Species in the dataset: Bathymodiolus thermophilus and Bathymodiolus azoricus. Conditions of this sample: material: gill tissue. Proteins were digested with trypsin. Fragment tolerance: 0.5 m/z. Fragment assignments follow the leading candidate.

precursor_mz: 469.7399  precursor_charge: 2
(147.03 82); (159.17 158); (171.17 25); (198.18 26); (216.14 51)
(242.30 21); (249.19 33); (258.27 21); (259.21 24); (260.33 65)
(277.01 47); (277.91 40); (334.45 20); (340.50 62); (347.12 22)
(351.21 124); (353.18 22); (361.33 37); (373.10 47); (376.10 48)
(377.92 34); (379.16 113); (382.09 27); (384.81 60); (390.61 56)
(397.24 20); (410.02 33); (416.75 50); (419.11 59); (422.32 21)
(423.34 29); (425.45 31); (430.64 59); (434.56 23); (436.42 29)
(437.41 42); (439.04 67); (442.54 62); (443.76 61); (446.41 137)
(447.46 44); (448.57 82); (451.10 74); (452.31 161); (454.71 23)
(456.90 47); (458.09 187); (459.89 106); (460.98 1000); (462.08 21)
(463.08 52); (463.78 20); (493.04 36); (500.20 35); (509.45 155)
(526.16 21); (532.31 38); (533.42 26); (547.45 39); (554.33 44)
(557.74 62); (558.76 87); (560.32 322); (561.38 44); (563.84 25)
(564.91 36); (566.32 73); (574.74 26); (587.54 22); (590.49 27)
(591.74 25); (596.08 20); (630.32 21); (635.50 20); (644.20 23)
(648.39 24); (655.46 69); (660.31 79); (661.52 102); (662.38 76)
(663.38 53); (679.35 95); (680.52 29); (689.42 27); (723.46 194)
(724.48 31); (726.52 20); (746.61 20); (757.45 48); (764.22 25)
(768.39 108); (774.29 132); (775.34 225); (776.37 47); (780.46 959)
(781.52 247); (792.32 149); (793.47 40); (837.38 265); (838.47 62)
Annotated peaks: 147.03: y1, 260.33: y2, 446.41: y3, 560.32: y4, 723.46: y5, 780.46: y6, 837.38: y7, 216.14: b3, 379.16: b4, 679.35: b6, 792.32: b7, 198.18: b3-H2O, 774.29: b7-H2O, 775.34: b7-NH3, 351.21: a4, 460.98: parent-H2O²⁺, 447.46: y3 isotope, 561.38: y4 isotope, 680.52: b6 isotope, 724.48: y5 isotope, 776.37: b7-NH3 isotope, 781.52: y6 isotope, 793.47: b7 isotope, 838.47: y7 isotope
Ranking:
  TGGYNWLK (high)
PTMs: none
Monoisotopic mass: 937.4658 Da
Intensity explained: 55%
Backbone bonds with an ion: 7 of 7
Precursor neutral mass: 937.465 Da
Residues whose order the peaks leave open: none